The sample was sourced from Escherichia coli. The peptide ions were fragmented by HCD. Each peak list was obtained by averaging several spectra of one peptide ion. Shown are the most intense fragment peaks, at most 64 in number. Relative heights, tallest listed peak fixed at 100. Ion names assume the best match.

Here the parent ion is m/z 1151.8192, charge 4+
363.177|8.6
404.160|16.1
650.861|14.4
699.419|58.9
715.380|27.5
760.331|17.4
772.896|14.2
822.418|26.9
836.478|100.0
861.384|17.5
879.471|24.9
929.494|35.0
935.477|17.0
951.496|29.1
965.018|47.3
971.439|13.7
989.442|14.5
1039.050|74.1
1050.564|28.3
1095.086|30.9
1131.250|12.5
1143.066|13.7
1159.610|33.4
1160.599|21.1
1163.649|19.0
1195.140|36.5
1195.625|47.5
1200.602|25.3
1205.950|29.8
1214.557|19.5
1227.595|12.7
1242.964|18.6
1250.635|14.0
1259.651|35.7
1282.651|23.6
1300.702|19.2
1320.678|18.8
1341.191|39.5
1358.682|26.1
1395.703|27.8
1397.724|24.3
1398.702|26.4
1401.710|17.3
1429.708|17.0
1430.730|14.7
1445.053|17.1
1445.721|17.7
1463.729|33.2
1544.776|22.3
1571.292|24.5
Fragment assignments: int. PQH = 363.177, b4 = 404.160, y12^2 = 650.861, y7 = 699.419, y13^2 = 715.380, b7 = 760.331, y14^2 = 772.896, y15^2 = 822.418, y8 = 836.478, b8 = 861.384, y17^2 = 929.494, y9 = 951.496, y18^2 = 965.018, b9-H2O = 971.439, b9 = 989.442, y10 = 1050.564, y20^2 = 1095.086, y21^2 = 1159.610, y11 = 1163.649, y22^2 = 1195.140, y22^2 isotope = 1195.625, y32^3 = 1205.950, b11 = 1214.557, y23-H2O^2 = 1250.635, y23^2 = 1259.651, y12 = 1300.702, y24^2 = 1341.191, y25^2 = 1397.724, y14 = 1544.776
Likeliest peptide: GSQMQDLTQPQHINTMLYEAELFATLVDEHLVDHPGLAVSR - near certain
Modified residues: none | Source protein: Uncharacterized oxidoreductase YgjR (ygjR, P42599) | Protein positions: 264-304 | Species: Escherichia coli